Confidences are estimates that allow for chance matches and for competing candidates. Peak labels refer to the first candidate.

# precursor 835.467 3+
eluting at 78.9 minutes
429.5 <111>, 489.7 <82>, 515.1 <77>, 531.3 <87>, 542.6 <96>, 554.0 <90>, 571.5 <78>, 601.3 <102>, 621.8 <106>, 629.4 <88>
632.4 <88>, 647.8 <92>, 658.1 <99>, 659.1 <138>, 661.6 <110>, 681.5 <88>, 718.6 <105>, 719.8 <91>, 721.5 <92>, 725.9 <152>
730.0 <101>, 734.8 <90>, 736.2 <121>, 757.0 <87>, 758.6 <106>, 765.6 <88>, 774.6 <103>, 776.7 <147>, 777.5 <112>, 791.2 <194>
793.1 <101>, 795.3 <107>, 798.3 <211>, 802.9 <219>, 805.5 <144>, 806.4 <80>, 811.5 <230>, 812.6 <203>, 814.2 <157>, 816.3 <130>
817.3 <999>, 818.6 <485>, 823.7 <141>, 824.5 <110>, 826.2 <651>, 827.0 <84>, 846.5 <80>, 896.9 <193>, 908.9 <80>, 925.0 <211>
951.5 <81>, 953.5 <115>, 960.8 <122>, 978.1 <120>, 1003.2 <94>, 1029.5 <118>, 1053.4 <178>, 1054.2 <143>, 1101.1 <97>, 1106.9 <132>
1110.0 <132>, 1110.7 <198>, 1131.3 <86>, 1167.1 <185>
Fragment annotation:
y15^2 811.5
y18^2 925.0
y19^2 960.8
y22^2 1110.0
b12^2 542.6
b23^2 1131.3
Best match: TALLDAAGVASLLTTAEVVVTEIPK, carrying a sodium ion in place of a proton (+21.982 Da) at an undetermined site - about even
Measured neutral mass: 2503.379 Da

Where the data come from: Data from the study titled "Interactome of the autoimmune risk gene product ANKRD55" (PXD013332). The specimen is from Homo sapiens. Conditions of this sample: strain: HEK293; material: cells; genotype: overexpression of FLAG-ANKRD55 isoform 001; extract: total protein extract, FLAG immunoprecipitate; method: nanoLC-MS/MS, LTQ Orbitrap XL, DDA CID. Cleaved with trypsin. Ion dissociation was performed by CID. Expect fragment mass errors of up to 0.5 m/z.